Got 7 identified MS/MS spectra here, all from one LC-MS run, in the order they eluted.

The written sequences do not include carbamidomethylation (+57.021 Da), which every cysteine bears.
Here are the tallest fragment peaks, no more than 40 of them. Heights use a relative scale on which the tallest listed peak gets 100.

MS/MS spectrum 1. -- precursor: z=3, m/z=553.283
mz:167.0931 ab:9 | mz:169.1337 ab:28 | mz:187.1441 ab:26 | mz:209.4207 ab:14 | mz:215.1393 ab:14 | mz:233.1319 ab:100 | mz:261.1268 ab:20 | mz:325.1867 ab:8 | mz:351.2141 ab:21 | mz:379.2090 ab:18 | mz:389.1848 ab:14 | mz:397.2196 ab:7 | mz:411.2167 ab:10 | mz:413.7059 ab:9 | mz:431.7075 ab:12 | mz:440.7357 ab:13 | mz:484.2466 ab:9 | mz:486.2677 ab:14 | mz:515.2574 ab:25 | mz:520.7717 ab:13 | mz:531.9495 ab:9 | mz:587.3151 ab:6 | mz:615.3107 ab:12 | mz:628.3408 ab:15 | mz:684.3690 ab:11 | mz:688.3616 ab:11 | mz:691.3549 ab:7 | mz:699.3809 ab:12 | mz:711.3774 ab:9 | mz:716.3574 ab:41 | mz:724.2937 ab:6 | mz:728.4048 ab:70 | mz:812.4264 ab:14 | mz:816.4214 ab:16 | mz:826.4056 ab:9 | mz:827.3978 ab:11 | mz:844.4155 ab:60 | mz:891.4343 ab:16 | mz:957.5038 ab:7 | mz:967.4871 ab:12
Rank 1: RSAAEIAM[+15.9949]TELHAGGK
Assignment confidence: 90%
Elemental formula: C68H116N22O24S
Bond coverage: 5 of 15
Identified fragments:
mz:167.0931 ab:9 <?> | mz:169.1337 ab:28 <?> | mz:187.1441 ab:26 <?> | mz:209.4207 ab:14 <?> | mz:215.1393 ab:14 <?> | mz:233.1319 ab:100 <?> | mz:261.1268 ab:20 <?> | mz:325.1867 ab:8 <?> | mz:351.2141 ab:21 <?> | mz:379.2090 ab:18 <?> | mz:389.1848 ab:14 <?> | mz:397.2196 ab:7 <?> | mz:411.2167 ab:10 <?> | mz:413.7059 ab:9 <?> | mz:431.7075 ab:12 <?> | mz:440.7357 ab:13 <?> | mz:484.2466 ab:9 <?> | mz:486.2677 ab:14 <?> | mz:515.2574 ab:25 <b5> | mz:520.7717 ab:13 <?> | mz:531.9495 ab:9 <precursor-CH4SO^3> | mz:587.3151 ab:6 <?> | mz:615.3107 ab:12 <?> | mz:628.3408 ab:15 <b6> | mz:684.3690 ab:11 <?> | mz:688.3616 ab:11 <?> | mz:691.3549 ab:7 <?> | mz:699.3809 ab:12 <b7> | mz:711.3774 ab:9 <y7> | mz:716.3574 ab:41 <?> | mz:724.2937 ab:6 <?> | mz:728.4048 ab:70 <?> | mz:812.4264 ab:14 <y8> | mz:816.4214 ab:16 <?> | mz:826.4056 ab:9 <?> | mz:827.3978 ab:11 <?> | mz:844.4155 ab:60 <?> | mz:891.4343 ab:16 <?> | mz:957.5038 ab:7 <?> | mz:967.4871 ab:12 <?>

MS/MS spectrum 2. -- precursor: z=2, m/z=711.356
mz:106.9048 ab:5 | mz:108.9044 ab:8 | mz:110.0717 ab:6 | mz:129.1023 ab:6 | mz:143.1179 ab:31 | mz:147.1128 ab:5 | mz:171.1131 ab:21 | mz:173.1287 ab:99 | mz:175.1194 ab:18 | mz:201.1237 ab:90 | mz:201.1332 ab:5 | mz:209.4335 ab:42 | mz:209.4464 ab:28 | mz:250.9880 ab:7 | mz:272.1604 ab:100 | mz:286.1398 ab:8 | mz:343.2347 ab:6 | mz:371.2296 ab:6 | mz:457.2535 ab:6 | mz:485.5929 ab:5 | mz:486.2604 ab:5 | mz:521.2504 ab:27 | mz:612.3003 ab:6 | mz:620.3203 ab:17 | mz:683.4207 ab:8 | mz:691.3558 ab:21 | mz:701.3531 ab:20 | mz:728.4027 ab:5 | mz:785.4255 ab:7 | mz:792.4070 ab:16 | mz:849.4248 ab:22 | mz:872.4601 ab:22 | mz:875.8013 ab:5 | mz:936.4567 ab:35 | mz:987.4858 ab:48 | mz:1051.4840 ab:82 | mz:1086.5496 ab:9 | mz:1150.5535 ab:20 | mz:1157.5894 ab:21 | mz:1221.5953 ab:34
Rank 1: TVAVDSGTAVQAM[+15.9949]R
Assignment confidence: 99%
Elemental formula: C57H100N18O22S
Bond coverage: 10 of 13
Identified fragments:
mz:106.9048 ab:5 <?> | mz:108.9044 ab:8 <?> | mz:110.0717 ab:6 <?> | mz:129.1023 ab:6 <?> | mz:143.1179 ab:31 <int VA-CO> | mz:147.1128 ab:5 <?> | mz:171.1131 ab:21 <int VA> | mz:173.1287 ab:99 <a2> | mz:175.1194 ab:18 <y1> | mz:201.1237 ab:90 <b2> | mz:201.1332 ab:5 <?> | mz:209.4335 ab:42 <?> | mz:209.4464 ab:28 <?> | mz:250.9880 ab:7 <?> | mz:272.1604 ab:100 <b3> | mz:286.1398 ab:8 <int AVD> | mz:343.2347 ab:6 <a4> | mz:371.2296 ab:6 <b4> | mz:457.2535 ab:6 <y4-CH4SO> | mz:485.5929 ab:5 <?> | mz:486.2604 ab:5 <b5> | mz:521.2504 ab:27 <y4> | mz:612.3003 ab:6 <b7-H2O> | mz:620.3203 ab:17 <y5> | mz:683.4207 ab:8 <?> | mz:691.3558 ab:21 <y6> | mz:701.3531 ab:20 <?> | mz:728.4027 ab:5 <y7-CH4SO> | mz:785.4255 ab:7 <y8-CH4SO> | mz:792.4070 ab:16 <y7> | mz:849.4248 ab:22 <y8> | mz:872.4601 ab:22 <y9-CH4SO> | mz:875.8013 ab:5 <?> | mz:936.4567 ab:35 <y9> | mz:987.4858 ab:48 <y10-CH4SO> | mz:1051.4840 ab:82 <y10> | mz:1086.5496 ab:9 <y11-CH4SO> | mz:1150.5535 ab:20 <y11> | mz:1157.5894 ab:21 <y12-CH4SO> | mz:1221.5953 ab:34 <y12>

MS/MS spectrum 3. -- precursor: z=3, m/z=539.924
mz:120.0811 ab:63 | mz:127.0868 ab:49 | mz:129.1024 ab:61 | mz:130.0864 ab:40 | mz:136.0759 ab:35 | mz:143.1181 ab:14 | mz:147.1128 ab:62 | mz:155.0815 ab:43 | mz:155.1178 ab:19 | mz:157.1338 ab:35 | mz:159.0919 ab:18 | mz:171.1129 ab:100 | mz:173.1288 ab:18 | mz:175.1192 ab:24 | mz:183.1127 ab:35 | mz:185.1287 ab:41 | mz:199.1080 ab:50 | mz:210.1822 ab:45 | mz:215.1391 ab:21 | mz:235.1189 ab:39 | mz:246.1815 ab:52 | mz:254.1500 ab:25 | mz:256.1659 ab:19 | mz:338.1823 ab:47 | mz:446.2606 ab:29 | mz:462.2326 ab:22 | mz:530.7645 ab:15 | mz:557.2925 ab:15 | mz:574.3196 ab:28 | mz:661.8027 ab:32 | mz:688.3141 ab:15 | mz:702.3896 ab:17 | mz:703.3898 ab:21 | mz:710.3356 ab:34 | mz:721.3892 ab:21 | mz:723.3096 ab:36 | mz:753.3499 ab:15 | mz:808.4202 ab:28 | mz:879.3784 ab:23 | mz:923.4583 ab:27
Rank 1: TPPHETM[+15.9949]SFQAEVK
Assignment confidence: 99%
Elemental formula: C70H108N18O24S
Bond coverage: 8 of 13
Identified fragments:
mz:120.0811 ab:63 <Imm-F> | mz:127.0868 ab:49 <?> | mz:129.1024 ab:61 <y1-H2O> | mz:130.0864 ab:40 <y1-NH3> | mz:136.0759 ab:35 <?> | mz:143.1181 ab:14 <?> | mz:147.1128 ab:62 <y1> | mz:155.0815 ab:43 <?> | mz:155.1178 ab:19 <?> | mz:157.1338 ab:35 <?> | mz:159.0919 ab:18 <?> | mz:171.1129 ab:100 <a2> | mz:173.1288 ab:18 <?> | mz:175.1192 ab:24 <?> | mz:183.1127 ab:35 <?> | mz:185.1287 ab:41 <?> | mz:199.1080 ab:50 <b2> | mz:210.1822 ab:45 <?> | mz:215.1391 ab:21 <?> | mz:235.1189 ab:39 <int PH> | mz:246.1815 ab:52 <y2> | mz:254.1500 ab:25 <?> | mz:256.1659 ab:19 <?> | mz:338.1823 ab:47 <?> | mz:446.2606 ab:29 <y4> | mz:462.2326 ab:22 <?> | mz:530.7645 ab:15 <?> | mz:557.2925 ab:15 <y5-NH3> | mz:574.3196 ab:28 <y5> | mz:661.8027 ab:32 <y11^2> | mz:688.3141 ab:15 <?> | mz:702.3896 ab:17 <?> | mz:703.3898 ab:21 <?> | mz:710.3356 ab:34 <y12^2> | mz:721.3892 ab:21 <y6> | mz:723.3096 ab:36 <?> | mz:753.3499 ab:15 <?> | mz:808.4202 ab:28 <y7> | mz:879.3784 ab:23 <?> | mz:923.4583 ab:27 <?>

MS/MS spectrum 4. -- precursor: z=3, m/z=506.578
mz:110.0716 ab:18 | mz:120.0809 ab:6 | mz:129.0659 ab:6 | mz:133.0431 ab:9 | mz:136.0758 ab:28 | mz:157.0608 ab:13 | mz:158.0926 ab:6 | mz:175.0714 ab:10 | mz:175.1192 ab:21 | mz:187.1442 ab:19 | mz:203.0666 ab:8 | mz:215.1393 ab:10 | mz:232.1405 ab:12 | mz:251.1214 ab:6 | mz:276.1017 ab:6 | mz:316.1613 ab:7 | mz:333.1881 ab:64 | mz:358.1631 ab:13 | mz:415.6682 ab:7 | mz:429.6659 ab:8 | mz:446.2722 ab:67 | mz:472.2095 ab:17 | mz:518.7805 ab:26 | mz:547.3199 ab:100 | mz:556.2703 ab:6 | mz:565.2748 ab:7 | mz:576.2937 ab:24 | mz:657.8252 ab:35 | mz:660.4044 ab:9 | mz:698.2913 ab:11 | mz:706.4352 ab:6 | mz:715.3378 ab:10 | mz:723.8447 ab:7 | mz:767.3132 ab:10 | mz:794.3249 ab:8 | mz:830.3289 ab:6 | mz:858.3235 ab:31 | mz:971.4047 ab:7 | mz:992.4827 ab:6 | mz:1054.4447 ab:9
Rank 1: AGM[+15.9949]LHGDCLTITGR
Assignment confidence: 99%
Elemental formula: C61H104N20O21S2
Bond coverage: 12 of 13
Identified fragments:
mz:110.0716 ab:18 <Imm-H> | mz:120.0809 ab:6 <?> | mz:129.0659 ab:6 <b2> | mz:133.0431 ab:9 <Imm-C(cam)> | mz:136.0758 ab:28 <?> | mz:157.0608 ab:13 <?> | mz:158.0926 ab:6 <y1-NH3> | mz:175.0714 ab:10 <?> | mz:175.1192 ab:21 <y1> | mz:187.1442 ab:19 <int LT-CO> | mz:203.0666 ab:8 <?> | mz:215.1393 ab:10 <int LT> | mz:232.1405 ab:12 <y2> | mz:251.1214 ab:6 <?> | mz:276.1017 ab:6 <b3> | mz:316.1613 ab:7 <y3-NH3> | mz:333.1881 ab:64 <y3> | mz:358.1631 ab:13 <?> | mz:415.6682 ab:7 <?> | mz:429.6659 ab:8 <b8^2> | mz:446.2722 ab:67 <y4> | mz:472.2095 ab:17 <?> | mz:518.7805 ab:26 <?> | mz:547.3199 ab:100 <y5> | mz:556.2703 ab:6 <y10-H2O^2> | mz:565.2748 ab:7 <y10^2> | mz:576.2937 ab:24 <?> | mz:657.8252 ab:35 <?> | mz:660.4044 ab:9 <y6> | mz:698.2913 ab:11 <b7> | mz:706.4352 ab:6 <?> | mz:715.3378 ab:10 <y13-NH3^2> | mz:723.8447 ab:7 <y13^2> | mz:767.3132 ab:10 <?> | mz:794.3249 ab:8 <b8-CH4SO> | mz:830.3289 ab:6 <a8> | mz:858.3235 ab:31 <b8> | mz:971.4047 ab:7 <b9> | mz:992.4827 ab:6 <y9> | mz:1054.4447 ab:9 <b10-H2O>

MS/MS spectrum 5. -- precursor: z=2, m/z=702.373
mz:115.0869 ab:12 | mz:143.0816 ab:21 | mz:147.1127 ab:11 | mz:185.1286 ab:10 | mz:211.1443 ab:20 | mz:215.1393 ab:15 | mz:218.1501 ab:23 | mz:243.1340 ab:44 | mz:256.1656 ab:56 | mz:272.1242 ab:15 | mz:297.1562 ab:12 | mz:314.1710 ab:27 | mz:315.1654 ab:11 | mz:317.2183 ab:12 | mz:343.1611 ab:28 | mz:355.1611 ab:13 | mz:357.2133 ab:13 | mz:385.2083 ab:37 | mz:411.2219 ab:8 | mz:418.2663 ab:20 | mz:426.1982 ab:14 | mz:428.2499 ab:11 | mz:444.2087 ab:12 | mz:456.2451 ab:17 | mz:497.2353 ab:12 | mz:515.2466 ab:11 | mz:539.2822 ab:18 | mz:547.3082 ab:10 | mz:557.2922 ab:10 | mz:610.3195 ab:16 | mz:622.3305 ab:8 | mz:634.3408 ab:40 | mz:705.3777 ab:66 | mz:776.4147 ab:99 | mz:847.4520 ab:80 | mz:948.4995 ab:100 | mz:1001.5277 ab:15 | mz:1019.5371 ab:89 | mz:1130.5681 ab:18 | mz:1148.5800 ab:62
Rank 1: AAIEATAAASETVAK
Assignment confidence: 99%
Elemental formula: C59H102N16O23
Bond coverage: 13 of 14
Identified fragments:
mz:115.0869 ab:12 <a2> | mz:143.0816 ab:21 <b2> | mz:147.1127 ab:11 <y1> | mz:185.1286 ab:10 <int AI> | mz:211.1443 ab:20 <?> | mz:215.1393 ab:15 <int IE-CO> | mz:218.1501 ab:23 <y2> | mz:243.1340 ab:44 <int IE> | mz:256.1656 ab:56 <b3> | mz:272.1242 ab:15 <?> | mz:297.1562 ab:12 <?> | mz:314.1710 ab:27 <int AIE> | mz:315.1654 ab:11 <int ATAA> | mz:317.2183 ab:12 <y3> | mz:343.1611 ab:28 <?> | mz:355.1611 ab:13 <?> | mz:357.2133 ab:13 <a4> | mz:385.2083 ab:37 <b4> | mz:411.2219 ab:8 <?> | mz:418.2663 ab:20 <y4> | mz:426.1982 ab:14 <?> | mz:428.2499 ab:11 <a5> | mz:444.2087 ab:12 <?> | mz:456.2451 ab:17 <b5> | mz:497.2353 ab:12 <?> | mz:515.2466 ab:11 <?> | mz:539.2822 ab:18 <b6-H2O> | mz:547.3082 ab:10 <y5> | mz:557.2922 ab:10 <b6> | mz:610.3195 ab:16 <b7-H2O> | mz:622.3305 ab:8 <y13-H2O^2> | mz:634.3408 ab:40 <y6> | mz:705.3777 ab:66 <y7> | mz:776.4147 ab:99 <y8> | mz:847.4520 ab:80 <y9> | mz:948.4995 ab:100 <y10> | mz:1001.5277 ab:15 <y11-H2O> | mz:1019.5371 ab:89 <y11> | mz:1130.5681 ab:18 <y12-H2O> | mz:1148.5800 ab:62 <y12>

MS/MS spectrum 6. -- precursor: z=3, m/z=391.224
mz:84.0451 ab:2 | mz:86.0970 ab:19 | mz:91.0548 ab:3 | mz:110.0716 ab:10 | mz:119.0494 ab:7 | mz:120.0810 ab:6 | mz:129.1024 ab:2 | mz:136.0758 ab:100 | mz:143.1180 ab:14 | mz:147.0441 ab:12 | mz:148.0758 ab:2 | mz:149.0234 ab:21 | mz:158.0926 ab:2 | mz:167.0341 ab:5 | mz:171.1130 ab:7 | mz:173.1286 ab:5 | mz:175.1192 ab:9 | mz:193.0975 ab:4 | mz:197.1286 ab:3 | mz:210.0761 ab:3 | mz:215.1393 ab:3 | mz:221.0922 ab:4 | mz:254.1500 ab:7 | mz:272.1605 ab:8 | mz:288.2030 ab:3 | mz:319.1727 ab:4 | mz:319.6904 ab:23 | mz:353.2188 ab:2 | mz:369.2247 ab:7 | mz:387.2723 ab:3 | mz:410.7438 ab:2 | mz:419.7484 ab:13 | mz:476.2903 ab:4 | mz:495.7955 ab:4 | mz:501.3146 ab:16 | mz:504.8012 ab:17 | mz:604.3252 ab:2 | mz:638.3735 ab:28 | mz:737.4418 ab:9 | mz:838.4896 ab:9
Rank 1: YGLTVHNVLR
Assignment confidence: 99%
Elemental formula: C53H86N16O14
Bond coverage: 9 of 9
Identified fragments:
mz:84.0451 ab:2 <?> | mz:86.0970 ab:19 <Imm-L/I> | mz:91.0548 ab:3 <?> | mz:110.0716 ab:10 <Imm-H> | mz:119.0494 ab:7 <?> | mz:120.0810 ab:6 <?> | mz:129.1024 ab:2 <?> | mz:136.0758 ab:100 <Imm-Y> | mz:143.1180 ab:14 <int GL-CO> | mz:147.0441 ab:12 <?> | mz:148.0758 ab:2 <?> | mz:149.0234 ab:21 <?> | mz:158.0926 ab:2 <y1-NH3> | mz:167.0341 ab:5 <?> | mz:171.1130 ab:7 <int GL> | mz:173.1286 ab:5 <?> | mz:175.1192 ab:9 <y1> | mz:193.0975 ab:4 <a2> | mz:197.1286 ab:3 <int LT-H2O> | mz:210.0761 ab:3 <?> | mz:215.1393 ab:3 <int LT> | mz:221.0922 ab:4 <b2> | mz:254.1500 ab:7 <int GLT-H2O> | mz:272.1605 ab:8 <int GLT> | mz:288.2030 ab:3 <y2> | mz:319.1727 ab:4 <?> | mz:319.6904 ab:23 <y5^2> | mz:353.2188 ab:2 <?> | mz:369.2247 ab:7 <y6^2> | mz:387.2723 ab:3 <y3> | mz:410.7438 ab:2 <y7-H2O^2> | mz:419.7484 ab:13 <y7^2> | mz:476.2903 ab:4 <y8^2> | mz:495.7955 ab:4 <y9-H2O^2> | mz:501.3146 ab:16 <y4> | mz:504.8012 ab:17 <y9^2> | mz:604.3252 ab:2 <?> | mz:638.3735 ab:28 <y5> | mz:737.4418 ab:9 <y6> | mz:838.4896 ab:9 <y7>

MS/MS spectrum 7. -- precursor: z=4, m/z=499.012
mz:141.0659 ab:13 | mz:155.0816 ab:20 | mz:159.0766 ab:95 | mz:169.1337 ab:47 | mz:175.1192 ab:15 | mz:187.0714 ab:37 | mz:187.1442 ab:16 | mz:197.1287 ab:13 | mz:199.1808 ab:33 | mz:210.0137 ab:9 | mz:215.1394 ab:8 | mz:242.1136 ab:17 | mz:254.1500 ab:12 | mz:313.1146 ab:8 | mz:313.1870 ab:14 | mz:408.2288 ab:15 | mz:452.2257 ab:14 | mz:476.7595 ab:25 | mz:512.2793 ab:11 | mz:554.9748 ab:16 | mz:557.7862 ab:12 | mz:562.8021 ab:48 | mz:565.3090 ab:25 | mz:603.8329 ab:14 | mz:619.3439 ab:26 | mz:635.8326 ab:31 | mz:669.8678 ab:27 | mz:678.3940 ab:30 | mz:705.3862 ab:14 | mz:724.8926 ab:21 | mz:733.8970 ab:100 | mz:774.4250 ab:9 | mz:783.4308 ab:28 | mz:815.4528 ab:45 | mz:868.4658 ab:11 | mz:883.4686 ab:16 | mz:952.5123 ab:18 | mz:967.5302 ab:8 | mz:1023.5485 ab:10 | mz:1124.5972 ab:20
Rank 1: DASGPVGATITAHHLLYNR
Assignment confidence: 99%
Elemental formula: C87H137N27O27
Bond coverage: 15 of 18
Identified fragments:
mz:141.0659 ab:13 <?> | mz:155.0816 ab:20 <int GP> | mz:159.0766 ab:95 <a2> | mz:169.1337 ab:47 <int PV-CO> | mz:175.1192 ab:15 <y1> | mz:187.0714 ab:37 <b2> | mz:187.1442 ab:16 <int TI-CO> | mz:197.1287 ab:13 <int PV> | mz:199.1808 ab:33 <?> | mz:210.0137 ab:9 <?> | mz:215.1394 ab:8 <int TI> | mz:242.1136 ab:17 <int SGP> | mz:254.1500 ab:12 <int GPV> | mz:313.1146 ab:8 <b4-H2O> | mz:313.1870 ab:14 <?> | mz:408.2288 ab:15 <y6^2> | mz:452.2257 ab:14 <y3> | mz:476.7595 ab:25 <y7^2> | mz:512.2793 ab:11 <y8^2> | mz:554.9748 ab:16 <y15^3> | mz:557.7862 ab:12 <?> | mz:562.8021 ab:48 <y9^2> | mz:565.3090 ab:25 <y4> | mz:603.8329 ab:14 <?> | mz:619.3439 ab:26 <y10^2> | mz:635.8326 ab:31 <?> | mz:669.8678 ab:27 <y11^2> | mz:678.3940 ab:30 <y5> | mz:705.3862 ab:14 <y12^2> | mz:724.8926 ab:21 <y13-H2O^2> | mz:733.8970 ab:100 <y13^2> | mz:774.4250 ab:9 <y14-H2O^2> | mz:783.4308 ab:28 <y14^2> | mz:815.4528 ab:45 <y6> | mz:868.4658 ab:11 <?> | mz:883.4686 ab:16 <?> | mz:952.5123 ab:18 <y7> | mz:967.5302 ab:8 <?> | mz:1023.5485 ab:10 <y8> | mz:1124.5972 ab:20 <y9>

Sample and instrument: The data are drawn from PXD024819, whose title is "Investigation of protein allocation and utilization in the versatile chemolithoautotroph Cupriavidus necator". Sample: Cupriavidus necator H16. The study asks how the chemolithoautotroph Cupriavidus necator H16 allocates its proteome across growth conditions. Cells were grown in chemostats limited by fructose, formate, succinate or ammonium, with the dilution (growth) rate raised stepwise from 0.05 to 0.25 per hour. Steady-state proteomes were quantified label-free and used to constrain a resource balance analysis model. The proteins had been digested by trypsin. Fragmentation by HCD; spectra measured on Q Exactive HF.